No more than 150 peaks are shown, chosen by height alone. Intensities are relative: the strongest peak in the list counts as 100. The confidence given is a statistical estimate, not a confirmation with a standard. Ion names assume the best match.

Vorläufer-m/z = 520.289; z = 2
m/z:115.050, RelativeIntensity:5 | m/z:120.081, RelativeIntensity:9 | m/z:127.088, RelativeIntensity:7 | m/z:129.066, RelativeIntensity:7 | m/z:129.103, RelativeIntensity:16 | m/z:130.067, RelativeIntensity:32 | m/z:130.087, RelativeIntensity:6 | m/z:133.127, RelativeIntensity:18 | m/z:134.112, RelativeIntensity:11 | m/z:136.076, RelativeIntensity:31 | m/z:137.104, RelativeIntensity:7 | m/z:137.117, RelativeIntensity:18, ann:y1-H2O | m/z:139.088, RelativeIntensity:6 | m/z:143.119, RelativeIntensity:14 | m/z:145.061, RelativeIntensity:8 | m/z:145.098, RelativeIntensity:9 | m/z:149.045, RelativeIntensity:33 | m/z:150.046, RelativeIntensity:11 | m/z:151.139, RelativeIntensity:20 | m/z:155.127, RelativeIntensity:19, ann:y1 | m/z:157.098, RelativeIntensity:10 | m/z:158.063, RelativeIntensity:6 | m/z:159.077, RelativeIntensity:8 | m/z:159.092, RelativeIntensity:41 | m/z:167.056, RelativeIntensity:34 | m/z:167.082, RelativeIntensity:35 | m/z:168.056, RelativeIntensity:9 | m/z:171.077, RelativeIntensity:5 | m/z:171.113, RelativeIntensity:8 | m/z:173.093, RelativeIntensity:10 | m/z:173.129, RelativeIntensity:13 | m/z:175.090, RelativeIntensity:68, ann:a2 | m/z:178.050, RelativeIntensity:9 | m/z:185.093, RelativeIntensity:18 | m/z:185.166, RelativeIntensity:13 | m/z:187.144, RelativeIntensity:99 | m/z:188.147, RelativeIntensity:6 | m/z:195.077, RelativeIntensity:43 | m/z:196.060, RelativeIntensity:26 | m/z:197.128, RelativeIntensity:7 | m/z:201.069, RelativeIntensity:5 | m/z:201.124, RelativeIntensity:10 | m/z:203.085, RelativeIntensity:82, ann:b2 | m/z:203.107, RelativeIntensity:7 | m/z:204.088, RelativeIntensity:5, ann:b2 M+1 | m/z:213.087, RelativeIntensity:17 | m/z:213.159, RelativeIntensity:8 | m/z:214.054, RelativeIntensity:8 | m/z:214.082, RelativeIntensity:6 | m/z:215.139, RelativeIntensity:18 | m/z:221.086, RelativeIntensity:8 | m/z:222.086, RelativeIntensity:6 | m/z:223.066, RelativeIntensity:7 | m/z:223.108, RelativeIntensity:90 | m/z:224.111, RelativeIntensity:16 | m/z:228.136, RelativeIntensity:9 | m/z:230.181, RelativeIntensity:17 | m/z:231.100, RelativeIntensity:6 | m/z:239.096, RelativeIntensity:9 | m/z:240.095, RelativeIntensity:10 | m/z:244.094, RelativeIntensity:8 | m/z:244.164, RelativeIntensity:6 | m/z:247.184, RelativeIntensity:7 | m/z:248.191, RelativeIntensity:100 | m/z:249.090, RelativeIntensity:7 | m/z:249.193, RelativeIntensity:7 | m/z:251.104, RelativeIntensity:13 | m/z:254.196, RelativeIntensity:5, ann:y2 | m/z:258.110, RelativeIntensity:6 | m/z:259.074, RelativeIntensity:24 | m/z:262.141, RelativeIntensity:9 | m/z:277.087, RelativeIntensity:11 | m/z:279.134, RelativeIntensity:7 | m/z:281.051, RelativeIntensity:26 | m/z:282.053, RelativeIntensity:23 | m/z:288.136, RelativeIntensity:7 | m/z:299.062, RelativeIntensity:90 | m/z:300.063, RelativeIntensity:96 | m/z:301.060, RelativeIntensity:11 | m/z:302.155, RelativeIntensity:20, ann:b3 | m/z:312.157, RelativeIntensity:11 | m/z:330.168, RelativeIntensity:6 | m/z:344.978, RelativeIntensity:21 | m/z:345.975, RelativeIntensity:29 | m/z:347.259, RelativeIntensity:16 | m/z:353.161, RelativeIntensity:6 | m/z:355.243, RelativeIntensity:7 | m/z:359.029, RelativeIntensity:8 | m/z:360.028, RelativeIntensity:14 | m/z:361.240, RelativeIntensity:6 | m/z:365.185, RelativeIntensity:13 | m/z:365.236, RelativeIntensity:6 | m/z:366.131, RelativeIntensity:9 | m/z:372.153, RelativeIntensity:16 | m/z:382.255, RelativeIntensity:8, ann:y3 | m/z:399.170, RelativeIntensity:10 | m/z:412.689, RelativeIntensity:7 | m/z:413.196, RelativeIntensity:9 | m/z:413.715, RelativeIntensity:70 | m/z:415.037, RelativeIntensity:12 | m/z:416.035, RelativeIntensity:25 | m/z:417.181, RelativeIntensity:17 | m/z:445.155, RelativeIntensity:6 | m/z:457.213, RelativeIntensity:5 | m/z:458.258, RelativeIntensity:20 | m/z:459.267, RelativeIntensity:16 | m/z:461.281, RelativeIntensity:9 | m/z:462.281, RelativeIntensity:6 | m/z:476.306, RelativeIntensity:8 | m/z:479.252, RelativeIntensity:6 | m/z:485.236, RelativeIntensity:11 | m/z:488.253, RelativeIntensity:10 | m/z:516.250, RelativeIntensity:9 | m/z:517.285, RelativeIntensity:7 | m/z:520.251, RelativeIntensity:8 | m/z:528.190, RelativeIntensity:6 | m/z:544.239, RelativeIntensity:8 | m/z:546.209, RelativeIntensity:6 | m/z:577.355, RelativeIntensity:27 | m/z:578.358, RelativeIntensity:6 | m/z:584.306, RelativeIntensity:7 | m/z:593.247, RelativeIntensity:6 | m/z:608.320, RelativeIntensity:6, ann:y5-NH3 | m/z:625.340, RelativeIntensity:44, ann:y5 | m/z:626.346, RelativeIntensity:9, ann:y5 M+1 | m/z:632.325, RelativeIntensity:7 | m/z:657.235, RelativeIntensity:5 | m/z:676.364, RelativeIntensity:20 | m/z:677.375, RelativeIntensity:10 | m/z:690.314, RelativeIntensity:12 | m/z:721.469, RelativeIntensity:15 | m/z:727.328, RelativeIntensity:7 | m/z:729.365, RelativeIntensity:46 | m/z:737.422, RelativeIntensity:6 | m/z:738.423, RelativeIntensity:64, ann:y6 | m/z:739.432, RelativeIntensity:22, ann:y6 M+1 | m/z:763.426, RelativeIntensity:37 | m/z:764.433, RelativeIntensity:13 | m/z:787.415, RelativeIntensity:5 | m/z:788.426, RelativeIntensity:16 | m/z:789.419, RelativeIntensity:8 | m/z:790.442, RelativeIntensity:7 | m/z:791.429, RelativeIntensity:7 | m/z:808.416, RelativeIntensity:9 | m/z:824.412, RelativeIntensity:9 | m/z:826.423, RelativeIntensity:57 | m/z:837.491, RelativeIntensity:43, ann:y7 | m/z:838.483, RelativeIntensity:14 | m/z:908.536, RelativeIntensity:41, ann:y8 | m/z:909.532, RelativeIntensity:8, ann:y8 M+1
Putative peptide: MAVLNEQVK[Label:13C(6)15N(2)] [near certain, 99%]
Mods: a heavy SILAC label on K9 | Formula: C38[13C]6H78N10[15N]2O14S | Monoisotopic mass: 1038.5623 Da | Intensity explained: 18% | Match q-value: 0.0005 | Taxon: Homo sapiens | Precursor neutral mass: 1038.563 Da | Order taken from the database: N5-E6

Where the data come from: Taxon: Homo sapiens. Recorded for this sample: strain: HAP1; material: cells; dose: 5 µM; time: 4 hours; extract: diGly (ubiquitin remnant) peptide enrichment. Protein digestion was performed with trypsin. Tandem mass spectra were obtained on Q Exactive Plus by means of HCD fragmentation.